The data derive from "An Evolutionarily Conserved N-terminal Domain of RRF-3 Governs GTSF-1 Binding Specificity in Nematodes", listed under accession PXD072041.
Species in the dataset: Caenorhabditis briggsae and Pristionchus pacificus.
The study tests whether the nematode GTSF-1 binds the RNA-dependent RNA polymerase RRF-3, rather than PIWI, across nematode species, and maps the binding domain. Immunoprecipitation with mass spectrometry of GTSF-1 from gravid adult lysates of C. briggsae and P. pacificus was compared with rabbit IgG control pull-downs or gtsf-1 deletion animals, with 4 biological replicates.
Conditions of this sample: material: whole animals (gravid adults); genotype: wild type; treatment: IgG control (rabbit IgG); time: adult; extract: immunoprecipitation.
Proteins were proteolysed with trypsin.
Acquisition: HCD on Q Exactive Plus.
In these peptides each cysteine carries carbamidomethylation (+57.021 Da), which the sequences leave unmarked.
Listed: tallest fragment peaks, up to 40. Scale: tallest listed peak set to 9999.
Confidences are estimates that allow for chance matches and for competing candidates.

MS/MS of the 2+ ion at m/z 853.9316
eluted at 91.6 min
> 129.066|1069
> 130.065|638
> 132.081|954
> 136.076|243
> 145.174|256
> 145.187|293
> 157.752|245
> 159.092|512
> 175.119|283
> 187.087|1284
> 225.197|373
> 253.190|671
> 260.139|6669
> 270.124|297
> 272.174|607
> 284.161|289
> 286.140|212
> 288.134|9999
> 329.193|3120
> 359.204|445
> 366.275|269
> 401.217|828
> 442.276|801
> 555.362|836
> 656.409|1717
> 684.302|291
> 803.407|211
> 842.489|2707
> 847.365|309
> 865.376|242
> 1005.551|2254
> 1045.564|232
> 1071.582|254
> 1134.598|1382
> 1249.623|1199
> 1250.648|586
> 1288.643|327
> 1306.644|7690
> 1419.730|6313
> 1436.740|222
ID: TWLGDEYWTLIGPR
Confidence in the match: 99%
PTMs: none
Calculated monoisotopic mass: 1705.8464 Da
Precursor error: +1.3 ppm
Intensity explained: 86%
From protein: Uncharacterized protein (WBGene00112493, A0A2A6CCT5)
Organism: Pristionchus pacificus
Observed mass: 1705.849 Da
Peptide ends: one end was not made by the enzyme
Residues the ladder does not order: none
Fragment assignments: 136.076 = imm. Y | 159.092 = imm. W | 175.119 = y1 | 260.139 = a2 | 270.124 = b2-H2O | 272.174 = y2 | 286.140 = int LGD | 288.134 = b2 | 329.193 = y3 | 401.217 = b3 | 442.276 = y4 | 555.362 = y5 | 656.409 = y6 | 684.302 = b6-H2O | 803.407 = y13(2+) | 842.489 = y7 | 847.365 = b7-H2O | 865.376 = b7 | 1005.551 = y8 | 1134.598 = y9 | 1249.623 = y10 | 1288.643 = y11-H2O | 1306.644 = y11 | 1419.730 = y12